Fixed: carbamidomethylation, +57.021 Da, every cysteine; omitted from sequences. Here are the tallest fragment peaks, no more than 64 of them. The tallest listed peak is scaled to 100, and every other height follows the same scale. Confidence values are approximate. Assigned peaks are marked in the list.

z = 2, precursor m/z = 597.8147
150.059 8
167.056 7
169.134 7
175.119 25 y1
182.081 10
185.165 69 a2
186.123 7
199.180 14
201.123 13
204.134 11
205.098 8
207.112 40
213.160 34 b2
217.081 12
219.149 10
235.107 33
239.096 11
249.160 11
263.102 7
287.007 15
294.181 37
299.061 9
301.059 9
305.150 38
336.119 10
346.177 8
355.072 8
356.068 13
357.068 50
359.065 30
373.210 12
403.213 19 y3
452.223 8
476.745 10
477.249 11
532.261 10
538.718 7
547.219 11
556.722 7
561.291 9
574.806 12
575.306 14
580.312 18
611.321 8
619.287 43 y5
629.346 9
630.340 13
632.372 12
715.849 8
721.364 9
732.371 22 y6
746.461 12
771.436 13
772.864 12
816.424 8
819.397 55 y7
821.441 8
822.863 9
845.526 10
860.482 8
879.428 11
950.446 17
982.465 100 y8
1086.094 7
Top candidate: LVYSLSEPMR (confidence 99%)
Modifications: none
Formula: C53H87N13O16S
Calculated monoisotopic mass: 1193.6114 Da
Share of listed intensity explained: 33%
Bond coverage: 6 of 9
Source protein: Signal peptidase I (lepB, O67088)

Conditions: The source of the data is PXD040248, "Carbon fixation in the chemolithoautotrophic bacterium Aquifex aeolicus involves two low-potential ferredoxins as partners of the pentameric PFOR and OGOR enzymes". The specimen is from Aquifex aeolicus. Sample details: strain: VF5; material: cells; medium: SME mineral medium with thiosulfate under H2/CO2; time: late exponential phase; extract: total protein extract (5% SDS), S-Trap digestion. Protease used: trypsin. Instrument and fragmentation method: Q Exactive, HCD.